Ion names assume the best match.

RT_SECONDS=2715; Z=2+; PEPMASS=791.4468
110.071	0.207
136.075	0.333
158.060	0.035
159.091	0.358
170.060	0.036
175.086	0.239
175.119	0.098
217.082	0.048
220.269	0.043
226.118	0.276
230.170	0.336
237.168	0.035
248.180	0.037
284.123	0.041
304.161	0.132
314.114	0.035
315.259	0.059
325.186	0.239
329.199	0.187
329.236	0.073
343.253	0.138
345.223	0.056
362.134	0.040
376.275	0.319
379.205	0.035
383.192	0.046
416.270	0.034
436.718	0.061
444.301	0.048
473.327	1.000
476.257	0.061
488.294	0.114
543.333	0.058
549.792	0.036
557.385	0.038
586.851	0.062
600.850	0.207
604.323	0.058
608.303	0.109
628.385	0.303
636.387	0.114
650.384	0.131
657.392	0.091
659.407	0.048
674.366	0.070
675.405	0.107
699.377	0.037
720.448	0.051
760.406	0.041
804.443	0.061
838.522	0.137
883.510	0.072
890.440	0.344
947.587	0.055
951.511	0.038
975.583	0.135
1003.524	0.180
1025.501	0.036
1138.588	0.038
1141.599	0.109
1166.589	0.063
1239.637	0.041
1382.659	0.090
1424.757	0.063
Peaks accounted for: 175.12 = y1, 345.22 = y3, 699.38 = y6, 1025.50 = y8, 1138.59 = y9, 1239.64 = y10, 343.25 = b1, 444.30 = b2, 557.39 = b3, 720.45 = b4, 883.51 = b5, 315.26 = a1, 136.08 = imm. Y, 230.17 = intact tag
Peptide call: (+229.16)-LTLYYPQEIGR
Chance of being right: 0.90
Competing matches: none close
Formula: C71[13C]4H117N16[15N]O20; Calculated mass: 1580.8765 Da; Mass error: +1.6 ppm; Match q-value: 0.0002; Taxon: Oceanidesulfovibrio marinus; Measured neutral mass: 1580.879 Da; Order not shown by the fragments: P6-E8, I9-G10

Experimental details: Origin (species): Oceanidesulfovibrio marinus. Recorded for this sample: run type: fraction series; strain: CS1; material: cells. The protease used was trypsin. Data were collected with HCD fragmentation on Q Exactive Plus.